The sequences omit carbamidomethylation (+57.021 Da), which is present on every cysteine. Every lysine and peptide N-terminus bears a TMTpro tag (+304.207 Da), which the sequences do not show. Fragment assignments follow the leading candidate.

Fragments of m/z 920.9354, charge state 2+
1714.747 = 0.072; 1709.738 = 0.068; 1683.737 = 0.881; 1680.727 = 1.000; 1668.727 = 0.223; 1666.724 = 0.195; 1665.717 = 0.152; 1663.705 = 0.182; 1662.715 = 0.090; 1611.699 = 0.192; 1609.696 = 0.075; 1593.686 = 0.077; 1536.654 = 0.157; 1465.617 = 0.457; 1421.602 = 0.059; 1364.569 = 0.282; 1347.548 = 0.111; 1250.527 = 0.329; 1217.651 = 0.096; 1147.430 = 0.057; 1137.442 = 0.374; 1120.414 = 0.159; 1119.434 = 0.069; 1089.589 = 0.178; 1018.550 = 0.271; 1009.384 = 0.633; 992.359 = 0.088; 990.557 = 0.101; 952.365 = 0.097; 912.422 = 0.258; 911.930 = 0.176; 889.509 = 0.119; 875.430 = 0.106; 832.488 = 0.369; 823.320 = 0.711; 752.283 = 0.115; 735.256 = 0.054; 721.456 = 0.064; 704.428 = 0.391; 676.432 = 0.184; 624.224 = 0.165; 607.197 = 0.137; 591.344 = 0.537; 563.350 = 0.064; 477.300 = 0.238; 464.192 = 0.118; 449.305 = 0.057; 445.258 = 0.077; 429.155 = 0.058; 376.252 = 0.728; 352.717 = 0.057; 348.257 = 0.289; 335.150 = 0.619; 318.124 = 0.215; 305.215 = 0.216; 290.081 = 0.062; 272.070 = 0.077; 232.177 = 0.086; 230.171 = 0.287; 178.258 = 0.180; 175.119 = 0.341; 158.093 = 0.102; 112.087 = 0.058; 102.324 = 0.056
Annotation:
y1 +R: 175.119
y2 +C: 335.150
y3 +E: 464.192
y4 +C: 624.224
y5 +Q: 752.283
y6 +A: 823.320
y7 +E: 952.365
y8 +G: 1009.384
y9 +Q: 1137.442
y10 +L: 1250.527
y11 +N: 1364.569
y12 +T: 1465.617
b1 +A: 376.252
b2 +T: 477.300
b3 +N: 591.344
b4 +L: 704.428
b5 +Q: 832.488
b6 +G: 889.509
b7 +E: 1018.550
b8 +A: 1089.589
b9 +Q: 1217.651
y1-NH3: 158.093
y2-NH3: 318.124
y4-NH3: 607.197
y5-NH3: 735.256
y8-NH3: 992.359
y9-H2O: 1119.434
y9-NH3: 1120.414
y11-NH3: 1347.548
a1: 348.257
a2: 449.305
a3: 563.350
a4: 676.432
a7: 990.557
prec-H2O^2: 911.930
prec-NH3^2: 912.422
CE-H2O internal: 272.070
CE internal: 290.081
R-NH3 immonium: 112.087
intact tag: 305.215
Sequence: ATNLQGEAQCECR
Est. probability: 0.99
Next best: none
PTMs: only the fixed ones; Calculated monoisotopic mass: 1839.8528 Da; Mass error: +1.9 ppm; Bonds covered: 12 of 12; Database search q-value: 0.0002; Protein match: Myosin-binding protein C, cardiac-type (Mybpc3, O70468); Location: 1251-1263; Taxon: Mus musculus

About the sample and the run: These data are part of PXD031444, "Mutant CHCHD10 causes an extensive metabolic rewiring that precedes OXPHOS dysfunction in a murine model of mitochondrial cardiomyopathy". Sample organism: Mus musculus. Recorded for this sample: material: heart. Enzymatic digestion was performed using trypsin. MS/MS on Orbitrap Fusion Lumos, fragmentation by HCD.